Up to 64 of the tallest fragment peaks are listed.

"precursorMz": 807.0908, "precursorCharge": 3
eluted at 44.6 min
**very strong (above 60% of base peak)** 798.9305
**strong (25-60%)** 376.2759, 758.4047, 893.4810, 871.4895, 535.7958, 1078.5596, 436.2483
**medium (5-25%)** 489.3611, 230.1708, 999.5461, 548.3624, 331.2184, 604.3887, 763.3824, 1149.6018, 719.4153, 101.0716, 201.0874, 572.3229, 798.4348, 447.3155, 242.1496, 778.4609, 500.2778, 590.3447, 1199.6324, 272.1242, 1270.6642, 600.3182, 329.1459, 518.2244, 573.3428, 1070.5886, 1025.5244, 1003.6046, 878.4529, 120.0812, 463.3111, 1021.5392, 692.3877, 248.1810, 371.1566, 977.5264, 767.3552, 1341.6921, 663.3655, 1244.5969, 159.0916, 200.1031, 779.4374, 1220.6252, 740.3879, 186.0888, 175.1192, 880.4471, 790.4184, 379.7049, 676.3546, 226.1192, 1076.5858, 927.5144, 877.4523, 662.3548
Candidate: (+229.16)-TPGSWLQAEAAGQSSDDIK(+229.16)
Match confidence: 99%
Molecular formula: C99[13C]8H169N25[15N]2O36
Theoretical neutral mass: 2418.2433 Da
Explained intensity: 53%
Backbone bonds with an ion: 15 of 18
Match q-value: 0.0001
Species: Rattus norvegicus
Observed mass: 2418.251 Da
Stretches of unproven order: P2-S4
Identified fragments:
y1 376.2759
y2 489.3611
y3 604.3887
y4 719.4153
y6 893.4810
y7 1021.5392
y8 1078.5596
y9 1149.6018
y10 1220.6252
b1 331.2184
b4 572.3229
b5 758.4047
b6 871.4895
b7 999.5461
b8 1070.5886
b9 1199.6324
b10 1270.6642
b11 1341.6921
b5-H2O 740.3879
internal GQ 186.0888
internal QA 200.1031
internal AE 201.0874
internal LQ 242.1496
internal AEA 272.1242
internal QAE 329.1459
imm Q 101.0716
imm W 159.0916
intact tag 230.1708

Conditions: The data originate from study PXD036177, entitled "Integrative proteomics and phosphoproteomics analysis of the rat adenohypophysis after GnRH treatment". Source species: Rattus norvegicus. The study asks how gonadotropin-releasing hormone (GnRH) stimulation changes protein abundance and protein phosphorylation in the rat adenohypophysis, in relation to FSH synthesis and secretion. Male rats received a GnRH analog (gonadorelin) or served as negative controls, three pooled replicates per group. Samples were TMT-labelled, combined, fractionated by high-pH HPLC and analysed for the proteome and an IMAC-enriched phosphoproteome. Sample details: material: adenohypophysis; multiplexed conditions: negative control and GnRH (gonadorelin) treated. enzyme=trypsin. The peptide ions were fragmented by HCD; the mass spectrometer was Q Exactive HF.